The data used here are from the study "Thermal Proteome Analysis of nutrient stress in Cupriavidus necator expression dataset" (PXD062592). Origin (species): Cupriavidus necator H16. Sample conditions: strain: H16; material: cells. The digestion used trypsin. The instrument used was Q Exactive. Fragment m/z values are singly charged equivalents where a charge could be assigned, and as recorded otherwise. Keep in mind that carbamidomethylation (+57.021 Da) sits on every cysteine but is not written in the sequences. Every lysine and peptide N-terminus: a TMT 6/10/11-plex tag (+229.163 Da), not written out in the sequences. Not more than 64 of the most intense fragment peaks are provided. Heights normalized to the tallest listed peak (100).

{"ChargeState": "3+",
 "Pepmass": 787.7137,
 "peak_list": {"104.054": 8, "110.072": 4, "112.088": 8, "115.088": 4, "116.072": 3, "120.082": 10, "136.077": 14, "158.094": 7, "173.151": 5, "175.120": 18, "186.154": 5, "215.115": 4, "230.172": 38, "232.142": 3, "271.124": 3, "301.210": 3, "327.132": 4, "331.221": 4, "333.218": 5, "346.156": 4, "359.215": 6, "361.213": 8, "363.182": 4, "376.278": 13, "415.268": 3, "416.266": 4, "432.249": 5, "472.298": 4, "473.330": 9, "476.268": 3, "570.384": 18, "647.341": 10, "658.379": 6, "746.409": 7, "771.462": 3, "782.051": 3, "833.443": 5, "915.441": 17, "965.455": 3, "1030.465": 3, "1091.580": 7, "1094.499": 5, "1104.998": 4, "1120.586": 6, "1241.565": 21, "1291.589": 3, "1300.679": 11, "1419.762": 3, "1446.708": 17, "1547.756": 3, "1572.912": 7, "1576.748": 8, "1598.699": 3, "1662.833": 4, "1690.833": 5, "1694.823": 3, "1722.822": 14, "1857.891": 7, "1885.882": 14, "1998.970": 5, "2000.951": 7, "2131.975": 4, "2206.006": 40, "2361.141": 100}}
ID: MANTVSMRPNDEFYLMGR
ID confidence: 99%
Alternative assignments: none close
Explained intensity: 66%
Source protein: Alkylhydroperoxidase (H16_A0906, Q0KD69)
Taxon: Cupriavidus necator
Observed mass: 2360.119 Da
Order not fixed by the main ion series: N3-T4, M7-R8, P9-N10, E12-F13
Identified fragments:
104.054,imm(M)
112.088,imm(R-NH3)
120.082,imm(F)
136.077,imm(Y)
158.094,y1-NH3
175.120,y1
215.115,y2-NH3
230.172,tag ion
232.142,y2
327.132,PND internal
333.218,a1
346.156,y3-NH3
361.213,b1
363.182,y3
432.249,b2
476.268,y4
647.341,b4
746.409,b5
782.051,p-NH3^3+
833.443,b6
915.441,y7
965.455,y16^2+
1030.465,y8
1120.586,b8
1241.565,y10
1446.708,b11
1694.823,a13
1722.822,b13
1857.891,a14
1885.882,b14
1998.970,b15
2000.951,y17
2361.141,p